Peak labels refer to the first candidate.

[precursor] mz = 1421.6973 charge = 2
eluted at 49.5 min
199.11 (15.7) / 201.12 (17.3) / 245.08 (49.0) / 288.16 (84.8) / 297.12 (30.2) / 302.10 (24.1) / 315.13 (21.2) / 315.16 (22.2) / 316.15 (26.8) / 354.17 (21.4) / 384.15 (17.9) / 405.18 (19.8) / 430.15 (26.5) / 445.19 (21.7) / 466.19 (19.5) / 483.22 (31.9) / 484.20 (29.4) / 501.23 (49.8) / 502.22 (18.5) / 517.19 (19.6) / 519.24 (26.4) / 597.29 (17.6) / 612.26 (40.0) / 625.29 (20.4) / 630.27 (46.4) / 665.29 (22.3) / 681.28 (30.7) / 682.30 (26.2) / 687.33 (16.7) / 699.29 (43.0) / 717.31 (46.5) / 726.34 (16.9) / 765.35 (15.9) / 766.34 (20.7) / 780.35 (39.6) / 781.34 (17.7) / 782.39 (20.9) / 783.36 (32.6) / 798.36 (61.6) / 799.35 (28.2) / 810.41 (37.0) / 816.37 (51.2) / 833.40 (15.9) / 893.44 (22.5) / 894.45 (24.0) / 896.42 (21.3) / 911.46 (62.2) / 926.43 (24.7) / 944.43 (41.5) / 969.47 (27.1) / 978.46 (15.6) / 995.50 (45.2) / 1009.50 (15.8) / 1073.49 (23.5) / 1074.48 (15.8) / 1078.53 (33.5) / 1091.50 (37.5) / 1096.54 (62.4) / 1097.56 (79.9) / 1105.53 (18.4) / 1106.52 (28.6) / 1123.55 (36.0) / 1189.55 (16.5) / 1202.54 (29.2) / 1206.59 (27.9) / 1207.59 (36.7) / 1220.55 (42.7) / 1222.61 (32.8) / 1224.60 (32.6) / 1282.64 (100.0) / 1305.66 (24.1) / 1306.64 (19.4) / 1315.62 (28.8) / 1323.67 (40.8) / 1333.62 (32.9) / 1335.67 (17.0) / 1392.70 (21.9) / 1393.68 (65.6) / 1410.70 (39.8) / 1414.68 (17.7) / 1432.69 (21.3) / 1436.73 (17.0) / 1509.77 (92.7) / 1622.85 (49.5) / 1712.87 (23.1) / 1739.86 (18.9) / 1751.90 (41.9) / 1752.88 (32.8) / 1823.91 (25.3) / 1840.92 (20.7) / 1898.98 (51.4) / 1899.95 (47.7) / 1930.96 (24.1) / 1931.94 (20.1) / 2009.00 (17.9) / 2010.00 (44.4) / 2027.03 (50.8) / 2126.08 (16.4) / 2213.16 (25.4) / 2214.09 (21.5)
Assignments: 199.11 (internal TP); 201.12 (b2); 245.08 (internal DE); 288.16 (y3); 297.12 (internal EGQ-H2O); 302.10 (internal DEG); 315.13 (internal EGQ); 315.16 (internal QSV); 316.15 (b3); 354.17 (internal GPQA); 405.18 (internal QFE); 445.19 (b4); 484.20 (b5-H2O); 502.22 (b5); 612.26 (b6-H2O); 625.29 (internal PQADNV); 630.27 (b6); 687.33 (y7); 699.29 (b7-H2O); 717.31 (b7); 798.36 (b8-H2O); 799.35 (b8-NH3); 816.37 (b8); 926.43 (b9-H2O); 944.43 (b9); 969.47 (y10); 1073.49 (b10-H2O); 1074.48 (b10-NH3); 1078.53 (b20++); 1091.50 (b10); 1097.56 (y11); 1105.53 (b21-NH3++); 1202.54 (b11-H2O); 1220.55 (b11); 1282.64 (y13); 1315.62 (b12-H2O); 1333.62 (b12); 1392.70 (y14-H2O); 1393.68 (y14-NH3); 1410.70 (y14); 1414.68 (b13-H2O); 1432.69 (b13); 1509.77 (y15); 1622.85 (y16); 1751.90 (y17); 1898.98 (y18); 1930.96 (b18); 2009.00 (y19-H2O); 2010.00 (b19-H2O); 2027.03 (y19); 2126.08 (y20)
Putative IDs:
#1 SLDEGQSVQFEIVQGQKGPQADNVTPA (0.99)
Modified residues: none | Elemental formula: C121H192N34O45 | Theoretical neutral mass: 2841.3781 Da | Share of listed intensity explained: 58% | Cleavages seen: 18 of 26 | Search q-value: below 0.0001 | Stretches of unproven order: S1-L2, G15-Q16, P19-Q20, A21-V24, T25-A27

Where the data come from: The sample was obtained from Frankia alni ACN14a. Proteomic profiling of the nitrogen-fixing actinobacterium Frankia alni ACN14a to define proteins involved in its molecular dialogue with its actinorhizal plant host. Recorded for this sample: strain: ACN14a. Proteolytic enzyme: trypsin. The mass spectrometer used for acquisition was Q Exactive.